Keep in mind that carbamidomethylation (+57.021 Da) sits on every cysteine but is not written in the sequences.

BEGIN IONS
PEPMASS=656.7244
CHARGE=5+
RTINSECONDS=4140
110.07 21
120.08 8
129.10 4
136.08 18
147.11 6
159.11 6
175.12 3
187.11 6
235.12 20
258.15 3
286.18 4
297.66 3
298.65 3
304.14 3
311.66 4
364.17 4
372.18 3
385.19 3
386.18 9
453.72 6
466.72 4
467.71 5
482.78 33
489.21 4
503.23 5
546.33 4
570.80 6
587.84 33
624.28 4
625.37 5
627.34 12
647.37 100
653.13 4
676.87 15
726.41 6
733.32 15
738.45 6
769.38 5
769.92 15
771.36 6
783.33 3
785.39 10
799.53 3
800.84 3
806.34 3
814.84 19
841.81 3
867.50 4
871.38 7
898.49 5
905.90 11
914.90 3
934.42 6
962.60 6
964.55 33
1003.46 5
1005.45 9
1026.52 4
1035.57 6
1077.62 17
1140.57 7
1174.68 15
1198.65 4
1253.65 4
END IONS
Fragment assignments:
147.11	y1 +K
625.37	y5
785.39	y6 +C
898.49	y7 +L
1026.52	y8 +Q
1140.57	y9 +N
570.80	y9 2+
1253.65	y10 +L
627.34	y10 2+
676.87	y11 2+ +V
726.41	y12 2+ +V
769.92	y13 2+ +S
733.32	b12 2+
489.21	b12 3+
814.84	b13 2+ +Y
871.38	b14 2+ +L
914.90	b15 2+ +S
129.10	y1-H2O
258.15	y2-H2O
806.34	b13-NH3 2+
905.90	b15-H2O 2+
1005.45	b17-NH3 2+
653.13	prec-H2O 5+
110.07	imm. H
136.08	imm. Y
Possible peptides: {"[Carbamyl]-HPEAKRMPCAEDYLSVVLNQLCVLHEK": 0.90}
Modified residues: carbamylation on the N-terminus | Error: -4.3 ppm | Matched intensity: 35% | Backbone bonds with an ion: 12 of 26 | Species: Homo sapiens | Precursor neutral mass: 3278.586 Da | Order not fixed by the main ion series: H1-D12, V23-E26

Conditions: Species of origin: Homo sapiens. Digestion: trypsin. Fragmentation method: HCD.